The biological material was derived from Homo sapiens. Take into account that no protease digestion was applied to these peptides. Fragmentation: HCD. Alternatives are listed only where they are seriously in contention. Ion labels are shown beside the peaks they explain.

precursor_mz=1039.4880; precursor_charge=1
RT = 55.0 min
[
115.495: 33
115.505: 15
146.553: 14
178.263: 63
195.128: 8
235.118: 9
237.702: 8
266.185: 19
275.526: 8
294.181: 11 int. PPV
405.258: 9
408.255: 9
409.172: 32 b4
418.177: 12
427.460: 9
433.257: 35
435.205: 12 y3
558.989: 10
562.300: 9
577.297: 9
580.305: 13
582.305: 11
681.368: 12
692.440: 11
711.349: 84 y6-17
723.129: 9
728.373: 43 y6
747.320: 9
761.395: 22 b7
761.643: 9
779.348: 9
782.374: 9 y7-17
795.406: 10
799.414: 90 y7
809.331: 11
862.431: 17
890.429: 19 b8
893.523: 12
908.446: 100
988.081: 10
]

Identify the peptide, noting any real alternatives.
(pyro)-QEAPPVREM
Posterior probability: 0.99
Alternative assignments: n/a

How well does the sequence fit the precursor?
The deviation from the calculated m/z of 1039.4877 is +0.3 ppm.

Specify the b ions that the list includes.
b4, b7 and b8.

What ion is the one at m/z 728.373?
mz=728.373; ion=y6; description=the last 6 residues (PPVREM), charge 1+